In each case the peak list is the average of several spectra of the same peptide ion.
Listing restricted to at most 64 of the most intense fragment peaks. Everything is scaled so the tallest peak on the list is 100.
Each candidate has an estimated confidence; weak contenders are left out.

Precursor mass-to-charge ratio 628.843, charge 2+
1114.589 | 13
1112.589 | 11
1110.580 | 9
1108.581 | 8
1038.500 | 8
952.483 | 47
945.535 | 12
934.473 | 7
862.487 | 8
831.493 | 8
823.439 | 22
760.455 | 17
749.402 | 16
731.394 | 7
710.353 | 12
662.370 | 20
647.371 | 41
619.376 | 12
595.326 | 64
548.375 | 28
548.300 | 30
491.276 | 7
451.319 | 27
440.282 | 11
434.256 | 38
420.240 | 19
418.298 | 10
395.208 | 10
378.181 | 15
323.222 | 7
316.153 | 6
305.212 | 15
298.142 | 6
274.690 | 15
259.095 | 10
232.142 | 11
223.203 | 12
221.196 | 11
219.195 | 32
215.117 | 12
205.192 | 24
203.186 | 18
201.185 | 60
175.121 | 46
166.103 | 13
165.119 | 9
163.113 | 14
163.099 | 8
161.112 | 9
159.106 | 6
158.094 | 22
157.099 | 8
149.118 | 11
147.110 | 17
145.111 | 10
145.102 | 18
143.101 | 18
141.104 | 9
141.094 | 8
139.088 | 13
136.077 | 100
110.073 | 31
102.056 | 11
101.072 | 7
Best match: [iTRAQ8plex]-ELDSLYGR (0.99)
Modifications: an iTRAQ 8-plex tag on the N-terminus
Theoretical neutral mass: 1255.6715 Da
Share of listed intensity explained: 38%
Backbone bonds with an ion: 7 of 7
Order taken from the database: none
Fragment annotation: y1 at 175.121; y2 at 232.142; y3 at 395.208; y5 at 595.326; y6 at 710.353; y7 at 823.439; b1 at 434.256; b3 at 662.370; b4 at 749.402; b5 at 862.487; y1-NH3 at 158.094; y2-NH3 at 215.117; y3-NH3 at 378.181; b4-H2O at 731.394; internal-LDS-H2O at 298.142; internal-LDS at 316.153; immonium E at 102.056; immonium Y at 136.077; intact tag at 305.212

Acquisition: Origin (species): Escherichia coli. The spectra were recorded with HCD fragmentation.